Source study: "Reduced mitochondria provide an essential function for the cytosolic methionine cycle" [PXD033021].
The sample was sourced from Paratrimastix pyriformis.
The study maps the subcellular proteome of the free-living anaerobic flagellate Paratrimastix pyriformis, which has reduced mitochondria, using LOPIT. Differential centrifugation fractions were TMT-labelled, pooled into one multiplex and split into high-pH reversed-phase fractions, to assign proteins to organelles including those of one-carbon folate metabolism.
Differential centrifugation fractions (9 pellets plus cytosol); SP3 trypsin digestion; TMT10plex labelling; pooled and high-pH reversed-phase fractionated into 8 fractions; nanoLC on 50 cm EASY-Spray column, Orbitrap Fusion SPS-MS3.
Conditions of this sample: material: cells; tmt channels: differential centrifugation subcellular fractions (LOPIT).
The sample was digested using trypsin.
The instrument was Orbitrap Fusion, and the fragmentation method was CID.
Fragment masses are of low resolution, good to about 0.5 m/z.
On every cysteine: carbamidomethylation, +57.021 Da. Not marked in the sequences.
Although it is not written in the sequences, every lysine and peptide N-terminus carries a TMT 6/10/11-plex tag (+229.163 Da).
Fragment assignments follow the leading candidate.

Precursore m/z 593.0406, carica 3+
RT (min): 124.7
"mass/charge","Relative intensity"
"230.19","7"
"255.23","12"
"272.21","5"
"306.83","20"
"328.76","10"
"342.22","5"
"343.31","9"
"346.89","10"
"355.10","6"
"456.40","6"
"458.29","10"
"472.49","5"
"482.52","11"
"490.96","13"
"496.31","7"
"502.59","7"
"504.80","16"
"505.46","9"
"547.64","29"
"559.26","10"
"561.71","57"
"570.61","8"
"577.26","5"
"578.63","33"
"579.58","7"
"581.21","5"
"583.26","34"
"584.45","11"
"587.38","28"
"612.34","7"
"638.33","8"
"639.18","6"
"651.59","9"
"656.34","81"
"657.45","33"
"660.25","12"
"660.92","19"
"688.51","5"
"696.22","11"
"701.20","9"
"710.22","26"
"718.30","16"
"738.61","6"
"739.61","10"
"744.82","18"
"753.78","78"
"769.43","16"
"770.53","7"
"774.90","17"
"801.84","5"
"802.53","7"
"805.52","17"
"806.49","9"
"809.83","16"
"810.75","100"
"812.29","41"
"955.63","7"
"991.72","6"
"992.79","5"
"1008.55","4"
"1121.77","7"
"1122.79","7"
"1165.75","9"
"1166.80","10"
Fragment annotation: 255.23 = y2-NH3 | 272.21 = y2 | 306.83 = b3 2+ | 328.76 = y6 2+ | 342.22 = y3-NH3 | 343.31 = b1 | 456.40 = b2 | 458.29 = y4 | 504.80 = b6 2+ | 559.26 = y5 | 561.71 = b7 2+ | 583.26 = y10 2+ | 587.38 = precursor-H2O 3+ | 612.34 = b3 | 651.59 = b9-H2O 2+ | 656.34 = y6 | 657.45 = y6 iso1 | 660.92 = b9 2+ | 701.20 = b10-H2O 2+ | 710.22 = b10 2+ | 718.30 = y12 2+ | 753.78 = b11 2+ | 769.43 = y7 | 770.53 = y7 iso1 | 805.52 = b5-NH3 | 806.49 = b5-NH3 iso1 | 955.63 = y8 | 991.72 = b6-NH3 | 992.79 = b6-NH3 iso1 | 1008.55 = b6 | 1121.77 = b7 | 1165.75 = y10
Rank 1: LLRPLWLPTVSPR
Conf.: 99%
Modified residues: only the fixed ones
Monoisotopic mass: 1776.0977 Da
Precursor error: +1.3 ppm
Explained intensity: 56%
Bonds covered: 10 of 12
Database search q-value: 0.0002
Taxon: Paratrimastix pyriformis